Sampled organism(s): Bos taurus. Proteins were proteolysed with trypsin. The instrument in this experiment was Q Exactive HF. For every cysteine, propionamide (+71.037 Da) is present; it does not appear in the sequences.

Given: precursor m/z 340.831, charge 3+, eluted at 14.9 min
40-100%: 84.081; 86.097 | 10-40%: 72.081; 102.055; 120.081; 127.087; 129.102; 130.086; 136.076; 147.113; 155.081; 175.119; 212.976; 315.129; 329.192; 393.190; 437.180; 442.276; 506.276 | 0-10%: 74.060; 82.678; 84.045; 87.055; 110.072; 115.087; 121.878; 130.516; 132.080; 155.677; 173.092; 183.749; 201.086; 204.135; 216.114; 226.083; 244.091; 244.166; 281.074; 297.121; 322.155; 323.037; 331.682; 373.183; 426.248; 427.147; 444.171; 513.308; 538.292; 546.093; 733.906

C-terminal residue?
Arginine (R)

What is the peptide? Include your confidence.
AENEALAM(+15.99)R
Posterior probability: 99%

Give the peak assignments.
y1 175.119, y2 322.155, y3 393.190, y4 506.276, b2 201.086, b3 315.129, b4 444.171, y3-CH4SO 329.192, y4-CH4SO 442.276, b3-H2O 297.121, b4-NH3 427.147, a2 173.092, Imm-E-H2O 84.045, Imm-L/I 86.097, Imm-N 87.055, Imm-E 102.055